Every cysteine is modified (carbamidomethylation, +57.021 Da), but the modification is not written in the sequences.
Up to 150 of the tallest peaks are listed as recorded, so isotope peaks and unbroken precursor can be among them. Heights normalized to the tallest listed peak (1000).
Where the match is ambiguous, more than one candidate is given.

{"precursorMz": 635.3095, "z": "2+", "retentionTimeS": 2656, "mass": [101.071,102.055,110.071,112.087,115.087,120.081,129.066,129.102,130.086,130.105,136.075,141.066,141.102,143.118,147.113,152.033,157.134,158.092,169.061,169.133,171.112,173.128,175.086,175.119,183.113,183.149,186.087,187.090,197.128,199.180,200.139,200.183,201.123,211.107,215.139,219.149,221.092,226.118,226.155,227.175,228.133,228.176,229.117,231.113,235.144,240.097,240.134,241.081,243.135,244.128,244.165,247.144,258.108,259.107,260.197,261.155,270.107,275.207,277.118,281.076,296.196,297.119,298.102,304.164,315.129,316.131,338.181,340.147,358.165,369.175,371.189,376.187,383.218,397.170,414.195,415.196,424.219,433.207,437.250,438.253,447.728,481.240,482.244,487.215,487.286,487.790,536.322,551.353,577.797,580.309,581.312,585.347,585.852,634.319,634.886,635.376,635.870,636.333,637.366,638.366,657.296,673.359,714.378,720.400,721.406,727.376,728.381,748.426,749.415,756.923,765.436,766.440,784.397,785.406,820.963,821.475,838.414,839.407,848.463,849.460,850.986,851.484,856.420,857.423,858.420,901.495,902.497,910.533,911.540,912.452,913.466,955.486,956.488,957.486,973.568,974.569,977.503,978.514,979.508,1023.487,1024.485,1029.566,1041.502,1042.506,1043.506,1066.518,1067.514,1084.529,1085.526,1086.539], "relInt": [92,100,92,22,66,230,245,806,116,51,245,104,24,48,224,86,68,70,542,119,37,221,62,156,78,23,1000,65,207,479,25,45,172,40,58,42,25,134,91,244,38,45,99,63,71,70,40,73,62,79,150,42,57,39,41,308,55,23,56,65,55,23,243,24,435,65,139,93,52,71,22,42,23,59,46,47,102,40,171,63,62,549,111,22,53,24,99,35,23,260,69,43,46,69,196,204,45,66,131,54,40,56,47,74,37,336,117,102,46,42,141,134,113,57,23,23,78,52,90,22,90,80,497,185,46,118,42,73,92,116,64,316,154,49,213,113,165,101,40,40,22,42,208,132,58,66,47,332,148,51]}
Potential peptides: {"GQEVEFVGYNK": "near certain"}
PTMs: none | Calculated monoisotopic mass: 1268.6037 Da | Precursor error: +0.6 ppm | Explained intensity: 52% | Protein: Elongation factor Tu (100121273, A0A7M7H1V9) | Location: 292-302
Peaks accounted for:
m/z 186.09: b2
m/z 129.10: y1-H2O
m/z 481.24: y4
m/z 169.06: b2-NH3
m/z 856.42: y7
m/z 315.13: b3
m/z 727.38: y6
m/z 1084.53: y9
m/z 955.49: y8
m/z 261.16: y2
m/z 580.31: y5
m/z 136.08: immonium Y
m/z 298.10: b3-NH3
m/z 120.08: immonium F
m/z 147.11: y1
m/z 857.42: y7 iso1
m/z 201.12: internal EV-CO
m/z 956.49: y8 iso1
m/z 1085.53: y9 iso1
m/z 728.38: y6 iso1
m/z 130.09: y1-NH3
m/z 482.24: y4 iso1
m/z 424.22: y3
m/z 102.06: immonium E
m/z 229.12: internal EV
m/z 101.07: immonium Q
m/z 244.13: y2-NH3
m/z 838.41: y7-H2O
m/z 240.10: internal QE-H2O
m/z 158.09: a2
m/z 581.31: y5 iso1
m/z 1066.52: y9-H2O
m/z 187.09: b2 iso1
m/z 316.13: b3 iso1
m/z 397.17: b4-NH3
m/z 258.11: internal QE
m/z 277.12: internal EF
m/z 130.11: y1-H2O iso1
m/z 957.49: y8 iso2
m/z 1067.51: y9-H2O iso1
m/z 858.42: y7 iso2
m/z 414.20: b4
m/z 376.19: internal VEF
m/z 247.14: internal FV
m/z 219.15: internal FV-CO
m/z 211.11: internal EV-H2O
m/z 433.21: internal EFVG
m/z 259.11: internal EF-H2O
m/z 221.09: internal GY
m/z 304.16: internal FVG
m/z 297.12: b3-H2O
Likely co-fragmented peptide: ILEQM[+15.9949]TVVYR (2+), giving y1 175.12, b2 227.18, y2 338.18, y3 437.25, y4 536.32, y5 637.37, y6 784.40, y8 1041.50

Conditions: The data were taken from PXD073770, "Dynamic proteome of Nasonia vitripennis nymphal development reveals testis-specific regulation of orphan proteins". The sample analysed here came from Nasonia vitripennis. The digesting enzyme was trypsin. Acquisition instrument: Q Exactive HF.